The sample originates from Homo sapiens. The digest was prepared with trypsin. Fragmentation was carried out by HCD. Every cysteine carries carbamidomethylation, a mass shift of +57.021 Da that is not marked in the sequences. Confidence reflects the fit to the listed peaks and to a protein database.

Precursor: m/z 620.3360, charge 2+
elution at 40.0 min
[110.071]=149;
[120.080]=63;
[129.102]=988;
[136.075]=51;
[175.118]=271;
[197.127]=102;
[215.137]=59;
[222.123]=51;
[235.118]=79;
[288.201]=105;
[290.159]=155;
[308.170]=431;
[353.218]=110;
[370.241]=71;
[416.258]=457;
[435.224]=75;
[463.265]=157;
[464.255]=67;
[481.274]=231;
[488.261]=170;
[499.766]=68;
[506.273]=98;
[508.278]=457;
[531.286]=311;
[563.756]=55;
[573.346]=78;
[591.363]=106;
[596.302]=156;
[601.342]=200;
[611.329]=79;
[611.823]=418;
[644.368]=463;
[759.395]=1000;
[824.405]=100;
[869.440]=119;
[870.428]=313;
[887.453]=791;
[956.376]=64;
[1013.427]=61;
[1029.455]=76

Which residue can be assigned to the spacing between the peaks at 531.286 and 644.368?
Measured gap 113.082 versus residue mass 113.084: a match to leucine or isoleucine (L/I).

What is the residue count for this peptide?
10 residues in total.

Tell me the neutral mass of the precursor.
A neutral mass of 1238.657 Da follows from (m/z − 1.00728) × 2.

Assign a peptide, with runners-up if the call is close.
  [Gln->pyro-Glu]-QIKQDLDQLR	0.99

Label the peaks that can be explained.
175.118 [y1], 288.201 [y2], 416.258 [y3], 531.286 [y4], 644.368 [y5], 759.395 [y6], 887.453 [y7], 508.278 [y8^2], 353.218 [b3], 481.274 [b4], 596.302 [b5], 824.405 [b7], 869.440 [y7-H2O], 870.428 [y7-NH3], 435.224 [y7-H2O^2], 499.766 [y8-NH3^2], 463.265 [b4-H2O], 197.127 [a2], 611.329 [parent-H2O^2], 611.823 [parent-NH3^2], 370.241 [internal-IKQ]